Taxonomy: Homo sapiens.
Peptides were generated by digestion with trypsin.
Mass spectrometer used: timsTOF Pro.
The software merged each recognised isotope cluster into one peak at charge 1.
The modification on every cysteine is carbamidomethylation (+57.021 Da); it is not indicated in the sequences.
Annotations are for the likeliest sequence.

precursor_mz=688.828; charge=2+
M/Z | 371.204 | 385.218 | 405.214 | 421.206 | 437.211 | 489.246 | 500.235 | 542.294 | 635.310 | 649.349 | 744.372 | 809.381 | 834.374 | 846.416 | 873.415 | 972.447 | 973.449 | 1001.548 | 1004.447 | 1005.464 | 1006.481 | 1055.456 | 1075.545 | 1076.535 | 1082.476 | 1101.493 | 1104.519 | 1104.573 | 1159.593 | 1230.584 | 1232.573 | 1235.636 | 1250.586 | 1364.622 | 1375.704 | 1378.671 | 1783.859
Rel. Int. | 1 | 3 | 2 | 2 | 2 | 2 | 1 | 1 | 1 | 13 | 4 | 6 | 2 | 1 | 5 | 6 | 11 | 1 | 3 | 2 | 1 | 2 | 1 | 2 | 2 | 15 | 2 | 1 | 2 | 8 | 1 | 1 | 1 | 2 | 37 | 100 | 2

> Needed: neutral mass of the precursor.
Multiplying (m/z − 1.00728) by 2 gives a neutral mass of 1375.641 Da.

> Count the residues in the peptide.
A total of 10 residues.

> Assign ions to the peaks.
- 649.349: y5
- 809.381: y6 +C
- 972.447: y7 +Y
- 1101.493: y8 +E
- 405.214: b3 +FKE

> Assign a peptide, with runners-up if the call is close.
* FKEYCPMVFR, 99%

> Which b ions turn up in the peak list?
b3.

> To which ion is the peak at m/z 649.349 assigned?
Assignment for m/z 649.349: y5, i.e. the last 5 residues (PMVFR), charge 1+.

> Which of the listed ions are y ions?
y5, y6, y7 and y8.

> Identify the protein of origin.
Phosphatidylinositol 5-phosphate 4-kinase type-2 alpha (PIP4K2A, P48426), residues 90 to 99 (shared; other genes: 1).